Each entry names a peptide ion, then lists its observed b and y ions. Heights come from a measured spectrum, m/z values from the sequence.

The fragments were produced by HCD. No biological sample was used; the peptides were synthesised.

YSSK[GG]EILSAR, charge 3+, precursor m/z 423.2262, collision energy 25
167.0977 2 y3++
175.1190 10 y1
223.6397 8 y4++
246.1561 8 y2
251.1026 13 b2
280.1818 1 y5++
333.1881 84 y3
355.1612 5 b5++
411.7032 4 b6++
446.2722 100 y4
465.7720 5 y7++
509.2880 10 y8++
552.8040 7 y9++
559.3562 22 y5
580.2725 2 b4
688.3988 16 y6
709.3151 29 b5
822.3992 20 b6

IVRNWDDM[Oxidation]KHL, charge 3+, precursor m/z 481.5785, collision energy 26
132.1019 18 y1
185.1341 2 b3++
213.1598 12 b2
242.1555 2 b4++
269.1608 28 y2
272.6492 35 y4++
330.1627 29 y5++
335.1952 6 b5++
369.2609 4 b3
387.6762 4 y6++
392.7086 19 b6++
397.2558 5 y3
450.2221 4 b7++
480.7158 4 y7++
483.3038 13 b4
544.2912 7 y4
615.7878 54 y9++
656.3168 29 b10++
659.3181 24 y5
665.3221 100 y10++
669.3831 6 b5
774.3451 10 y6
784.4100 24 b6
899.4370 23 b7
1174.5674 3 b9

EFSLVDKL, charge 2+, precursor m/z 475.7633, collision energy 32
132.1019 19 y1
260.1969 68 y2
277.1183 12 b2
294.1918 4 y5++
364.1503 3 b3
375.2238 83 y3
474.2922 100 y4
587.3763 24 y5
674.4083 56 y6
821.4767 4 y7